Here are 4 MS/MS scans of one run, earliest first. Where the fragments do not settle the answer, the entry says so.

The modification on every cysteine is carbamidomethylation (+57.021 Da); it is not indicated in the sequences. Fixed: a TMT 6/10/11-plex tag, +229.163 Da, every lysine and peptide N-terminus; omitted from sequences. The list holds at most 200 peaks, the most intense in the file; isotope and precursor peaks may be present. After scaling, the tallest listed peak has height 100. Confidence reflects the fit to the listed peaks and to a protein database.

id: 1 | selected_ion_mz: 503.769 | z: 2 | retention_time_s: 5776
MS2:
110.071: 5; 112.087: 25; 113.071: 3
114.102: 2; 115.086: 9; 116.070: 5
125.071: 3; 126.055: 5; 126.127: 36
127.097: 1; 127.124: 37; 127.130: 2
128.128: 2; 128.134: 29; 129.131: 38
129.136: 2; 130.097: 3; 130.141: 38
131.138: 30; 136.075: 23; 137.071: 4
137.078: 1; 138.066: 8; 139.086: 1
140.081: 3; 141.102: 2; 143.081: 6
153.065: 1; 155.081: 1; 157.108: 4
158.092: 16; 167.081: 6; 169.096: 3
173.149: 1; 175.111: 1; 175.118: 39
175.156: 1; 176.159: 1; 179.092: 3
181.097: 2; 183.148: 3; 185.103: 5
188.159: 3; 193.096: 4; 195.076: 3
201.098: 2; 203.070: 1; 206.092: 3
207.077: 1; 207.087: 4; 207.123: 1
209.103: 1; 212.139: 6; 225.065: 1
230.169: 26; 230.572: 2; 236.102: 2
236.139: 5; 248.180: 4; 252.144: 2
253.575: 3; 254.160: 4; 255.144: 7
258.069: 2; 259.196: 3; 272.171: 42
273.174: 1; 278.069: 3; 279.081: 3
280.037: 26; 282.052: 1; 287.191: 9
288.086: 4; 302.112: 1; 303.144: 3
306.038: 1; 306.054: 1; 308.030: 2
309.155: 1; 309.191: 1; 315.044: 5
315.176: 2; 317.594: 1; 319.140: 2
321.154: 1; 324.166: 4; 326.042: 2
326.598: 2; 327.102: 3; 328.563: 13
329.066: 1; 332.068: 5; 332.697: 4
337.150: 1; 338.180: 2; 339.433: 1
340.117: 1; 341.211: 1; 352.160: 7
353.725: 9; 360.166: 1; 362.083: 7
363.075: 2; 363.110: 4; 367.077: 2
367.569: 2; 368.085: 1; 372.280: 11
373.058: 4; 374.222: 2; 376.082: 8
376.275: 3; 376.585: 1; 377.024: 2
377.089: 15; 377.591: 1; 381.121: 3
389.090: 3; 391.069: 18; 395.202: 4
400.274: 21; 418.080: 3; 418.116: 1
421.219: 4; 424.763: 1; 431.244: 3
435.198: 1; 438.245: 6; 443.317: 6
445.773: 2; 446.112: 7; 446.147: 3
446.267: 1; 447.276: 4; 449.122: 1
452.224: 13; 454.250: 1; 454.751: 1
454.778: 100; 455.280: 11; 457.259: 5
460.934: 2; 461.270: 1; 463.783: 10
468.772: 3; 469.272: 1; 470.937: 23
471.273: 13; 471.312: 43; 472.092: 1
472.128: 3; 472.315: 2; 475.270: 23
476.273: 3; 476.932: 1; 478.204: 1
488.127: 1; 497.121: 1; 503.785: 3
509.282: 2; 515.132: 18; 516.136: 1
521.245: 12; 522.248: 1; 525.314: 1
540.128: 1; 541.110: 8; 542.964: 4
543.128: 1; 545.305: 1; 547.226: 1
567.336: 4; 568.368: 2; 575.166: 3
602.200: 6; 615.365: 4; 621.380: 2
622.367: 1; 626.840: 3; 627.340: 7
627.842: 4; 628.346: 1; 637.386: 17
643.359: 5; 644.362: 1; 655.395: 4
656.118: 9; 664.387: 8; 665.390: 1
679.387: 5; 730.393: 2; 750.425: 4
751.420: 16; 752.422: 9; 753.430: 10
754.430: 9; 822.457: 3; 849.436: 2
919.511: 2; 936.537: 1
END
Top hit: GIAPS[+79.9663]PR
How sure: 40%
Identified fragments: 454.778: precursor-H3PO4++, 471.312: b3, 272.171: y2, 175.118: y1, 130.141: tag reporter, 129.131: tag reporter, 127.124: tag reporter, 126.127: tag reporter, 131.138: tag reporter, 128.134: tag reporter, 230.169: tag ion, 112.087: Imm-R-NH3, 400.274: b2, 637.386: b5-H3PO4, 158.092: y1-NH3, 455.280: precursor-H3PO4++ 13C, 372.280: a2, 287.191: b1, 255.144: y2-NH3, 352.160: y6-NH3++, 438.245: y4-H3PO4, 443.317: a3, 157.108: y1-H2O, 254.160: y2-H2O, 259.196: a1, 509.282: y5-H3PO4, 128.128: tag reporter, 127.130: tag reporter, 472.315: b3 13C, 568.368: b4, 129.136: tag reporter, 622.367: y6-H3PO4, 273.174: y2 13C

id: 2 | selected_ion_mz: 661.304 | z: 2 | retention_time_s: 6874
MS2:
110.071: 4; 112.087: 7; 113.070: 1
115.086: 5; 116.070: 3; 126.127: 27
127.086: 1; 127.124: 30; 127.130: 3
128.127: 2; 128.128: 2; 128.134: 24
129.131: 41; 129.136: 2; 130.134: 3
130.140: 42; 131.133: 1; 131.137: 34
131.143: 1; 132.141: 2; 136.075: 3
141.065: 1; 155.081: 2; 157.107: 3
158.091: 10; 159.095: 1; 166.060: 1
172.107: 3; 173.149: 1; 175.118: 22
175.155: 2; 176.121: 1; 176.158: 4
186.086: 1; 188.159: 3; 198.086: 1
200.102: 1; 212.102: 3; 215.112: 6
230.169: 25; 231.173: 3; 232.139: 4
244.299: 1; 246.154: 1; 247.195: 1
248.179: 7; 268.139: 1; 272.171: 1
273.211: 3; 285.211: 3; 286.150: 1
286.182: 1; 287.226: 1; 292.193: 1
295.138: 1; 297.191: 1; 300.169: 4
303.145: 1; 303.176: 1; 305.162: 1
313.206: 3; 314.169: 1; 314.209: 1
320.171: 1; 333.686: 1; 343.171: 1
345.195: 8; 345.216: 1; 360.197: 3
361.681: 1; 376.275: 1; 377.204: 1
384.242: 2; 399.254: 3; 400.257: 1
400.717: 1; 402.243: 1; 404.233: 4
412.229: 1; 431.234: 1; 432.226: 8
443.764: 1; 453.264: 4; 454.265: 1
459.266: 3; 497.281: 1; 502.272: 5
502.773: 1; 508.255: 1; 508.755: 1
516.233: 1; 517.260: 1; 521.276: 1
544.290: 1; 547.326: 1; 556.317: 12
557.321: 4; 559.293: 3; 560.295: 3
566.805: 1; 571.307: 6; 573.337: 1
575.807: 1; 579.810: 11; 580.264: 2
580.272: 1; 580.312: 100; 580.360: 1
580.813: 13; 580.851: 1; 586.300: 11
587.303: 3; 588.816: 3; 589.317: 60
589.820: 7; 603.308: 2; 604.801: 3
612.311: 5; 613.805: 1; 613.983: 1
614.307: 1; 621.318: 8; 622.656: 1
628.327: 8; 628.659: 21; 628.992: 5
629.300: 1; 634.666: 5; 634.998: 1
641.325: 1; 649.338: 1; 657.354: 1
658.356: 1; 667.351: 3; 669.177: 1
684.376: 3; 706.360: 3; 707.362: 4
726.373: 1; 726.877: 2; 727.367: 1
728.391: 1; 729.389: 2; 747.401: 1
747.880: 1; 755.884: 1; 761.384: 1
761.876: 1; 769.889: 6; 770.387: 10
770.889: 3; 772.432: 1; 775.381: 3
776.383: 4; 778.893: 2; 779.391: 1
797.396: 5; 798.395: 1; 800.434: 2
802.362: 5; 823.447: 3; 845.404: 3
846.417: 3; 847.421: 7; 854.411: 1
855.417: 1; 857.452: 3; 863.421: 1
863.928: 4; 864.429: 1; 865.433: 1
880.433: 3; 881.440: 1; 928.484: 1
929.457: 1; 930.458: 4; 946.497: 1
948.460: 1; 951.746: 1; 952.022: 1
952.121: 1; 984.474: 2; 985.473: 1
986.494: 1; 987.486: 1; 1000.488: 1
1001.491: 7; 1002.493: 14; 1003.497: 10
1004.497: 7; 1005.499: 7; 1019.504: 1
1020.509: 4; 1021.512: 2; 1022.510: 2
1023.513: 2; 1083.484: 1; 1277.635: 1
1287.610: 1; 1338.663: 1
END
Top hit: unidentified

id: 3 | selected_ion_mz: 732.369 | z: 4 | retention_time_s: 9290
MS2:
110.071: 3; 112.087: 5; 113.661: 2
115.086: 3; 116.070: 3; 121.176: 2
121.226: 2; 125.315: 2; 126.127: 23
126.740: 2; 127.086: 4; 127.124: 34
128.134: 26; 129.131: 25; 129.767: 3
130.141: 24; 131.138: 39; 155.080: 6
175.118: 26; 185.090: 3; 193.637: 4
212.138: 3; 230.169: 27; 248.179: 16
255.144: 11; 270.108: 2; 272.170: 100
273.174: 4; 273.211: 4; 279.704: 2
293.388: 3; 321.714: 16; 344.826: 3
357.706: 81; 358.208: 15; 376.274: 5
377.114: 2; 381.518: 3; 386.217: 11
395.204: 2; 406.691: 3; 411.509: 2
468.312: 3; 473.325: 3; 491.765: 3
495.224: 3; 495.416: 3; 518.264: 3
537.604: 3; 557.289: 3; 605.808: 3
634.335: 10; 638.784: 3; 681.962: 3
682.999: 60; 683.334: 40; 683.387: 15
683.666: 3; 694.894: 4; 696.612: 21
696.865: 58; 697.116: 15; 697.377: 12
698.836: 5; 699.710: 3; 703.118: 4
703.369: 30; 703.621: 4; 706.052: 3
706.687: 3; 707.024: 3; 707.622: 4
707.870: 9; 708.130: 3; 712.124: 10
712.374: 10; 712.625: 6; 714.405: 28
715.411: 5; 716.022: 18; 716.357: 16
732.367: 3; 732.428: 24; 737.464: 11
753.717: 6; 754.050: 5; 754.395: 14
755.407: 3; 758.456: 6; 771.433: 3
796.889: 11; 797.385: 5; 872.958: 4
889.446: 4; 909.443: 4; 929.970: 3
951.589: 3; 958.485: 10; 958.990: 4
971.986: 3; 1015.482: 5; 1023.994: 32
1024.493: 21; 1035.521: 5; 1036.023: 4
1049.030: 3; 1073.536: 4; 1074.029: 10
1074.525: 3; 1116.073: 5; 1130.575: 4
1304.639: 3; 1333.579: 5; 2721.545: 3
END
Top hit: not identified

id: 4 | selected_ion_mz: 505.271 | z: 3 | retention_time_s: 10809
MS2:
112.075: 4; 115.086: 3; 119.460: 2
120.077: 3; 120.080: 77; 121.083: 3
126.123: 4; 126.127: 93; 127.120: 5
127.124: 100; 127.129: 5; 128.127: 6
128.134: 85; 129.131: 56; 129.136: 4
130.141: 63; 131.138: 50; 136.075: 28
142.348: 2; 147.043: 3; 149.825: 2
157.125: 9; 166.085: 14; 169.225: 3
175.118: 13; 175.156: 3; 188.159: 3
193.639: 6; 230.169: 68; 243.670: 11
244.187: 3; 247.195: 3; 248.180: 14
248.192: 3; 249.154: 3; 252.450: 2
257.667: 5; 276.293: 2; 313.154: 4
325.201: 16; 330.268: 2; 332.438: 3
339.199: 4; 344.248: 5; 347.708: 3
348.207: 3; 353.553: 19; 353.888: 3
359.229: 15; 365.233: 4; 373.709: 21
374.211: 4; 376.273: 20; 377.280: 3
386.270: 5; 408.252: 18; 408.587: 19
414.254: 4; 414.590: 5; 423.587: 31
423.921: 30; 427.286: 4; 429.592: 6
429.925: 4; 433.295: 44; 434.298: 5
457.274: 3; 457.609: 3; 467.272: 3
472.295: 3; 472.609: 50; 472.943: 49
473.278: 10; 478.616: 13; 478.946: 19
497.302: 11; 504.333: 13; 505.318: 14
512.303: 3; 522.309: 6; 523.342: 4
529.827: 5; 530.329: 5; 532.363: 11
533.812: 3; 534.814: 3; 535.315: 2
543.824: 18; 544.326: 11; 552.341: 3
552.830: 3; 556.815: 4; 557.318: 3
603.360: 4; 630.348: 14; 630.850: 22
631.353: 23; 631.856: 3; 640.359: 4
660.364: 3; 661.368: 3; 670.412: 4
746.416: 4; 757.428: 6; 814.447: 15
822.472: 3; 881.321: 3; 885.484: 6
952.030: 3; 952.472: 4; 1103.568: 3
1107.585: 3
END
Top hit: RQYS[+79.9663]KFF
How sure: 75%
Identified fragments: 127.124: tag reporter, 126.127: tag reporter, 128.134: tag reporter, 120.080: Imm-F, 230.169: tag ion, 130.141: tag reporter, 129.131: tag reporter, 472.609: precursor-H3PO4+++, 131.138: tag reporter, 472.943: precursor-H3PO4+++ 13C, 136.075: Imm-Y, 373.709: b4-H3PO4++, 166.085: y1, 497.302: b2-NH3, 473.278: precursor-H3PO4+++ 13C2, 193.639: b1++, 128.127: tag reporter, 257.667: b2++, 127.129: tag reporter, 127.120: tag reporter, 386.270: b1, 374.211: b4-H3PO4++ 13C, 670.412: y3, 126.123: tag reporter, 313.154: y2, 129.136: tag reporter, 746.416: b4-H3PO4, 339.199: b3++, 660.364: b3-NH3, 552.341: b5-H3PO4++, 121.083: Imm-F 13C, 249.154: b2-NH3++

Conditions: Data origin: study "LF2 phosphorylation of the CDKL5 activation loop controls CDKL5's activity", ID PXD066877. The specimen is from Chlamydomonas reinhardtii. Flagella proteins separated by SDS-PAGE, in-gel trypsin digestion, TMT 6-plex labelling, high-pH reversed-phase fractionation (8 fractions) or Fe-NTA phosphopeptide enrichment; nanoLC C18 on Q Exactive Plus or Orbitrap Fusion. Sample conditions: method: TMT 6-plex, Q Exactive Plus. Digestion was done with trypsin. Fragmentation type: HCD.